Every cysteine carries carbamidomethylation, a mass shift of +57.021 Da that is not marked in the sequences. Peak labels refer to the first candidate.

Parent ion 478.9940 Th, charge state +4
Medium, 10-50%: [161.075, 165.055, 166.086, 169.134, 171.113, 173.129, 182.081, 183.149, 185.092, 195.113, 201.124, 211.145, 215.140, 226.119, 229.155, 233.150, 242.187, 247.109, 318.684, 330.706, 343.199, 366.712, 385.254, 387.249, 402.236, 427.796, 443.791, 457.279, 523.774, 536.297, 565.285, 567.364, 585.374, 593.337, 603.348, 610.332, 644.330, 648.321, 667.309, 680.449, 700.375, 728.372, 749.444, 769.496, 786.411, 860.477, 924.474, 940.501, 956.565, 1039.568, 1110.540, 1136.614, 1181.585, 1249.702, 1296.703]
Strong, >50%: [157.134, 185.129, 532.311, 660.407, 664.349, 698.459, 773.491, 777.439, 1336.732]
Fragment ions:
  233.15 y2 +TL
  565.29 b6
  664.35 b7 +V
  777.44 b8 +I
  924.47 b9 +M[Oxidation]
  1110.54 b11 +AD
  1181.59 b12 +A
  215.14 y2-H2O
  343.20 y3-H2O
  860.48 b9-CH4SO
  749.44 a8
Peptide: GAKNHGVIM[Oxidation]ADANKEQTL
ID confidence: 90%
PTMs: oxidation on M9
Formula: C79H133N25O28S
Organism: Caenorhabditis elegans
Termini: one end was not made by the enzyme
Residues whose order the peaks leave open: G1-G6, A10-D11, N13-Q16, T17-L18

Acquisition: Biological source: Caenorhabditis elegans. Recorded for this sample: strain: syp-4::ha(ie29); gfp::cosa-1(meIs8); genotype: HA-tagged SYP-4, GFP-tagged COSA-1; material: meiotic nuclei from germline; time: young adult (48 hours after L1); medium: peptone-enriched nematode growth medium with E. coli OP50; treatment: bait: anti-HA antibody (SYP-4::HA); extract: anti-HA immunoprecipitation, in-gel digestion. enzyme=chymotrypsin.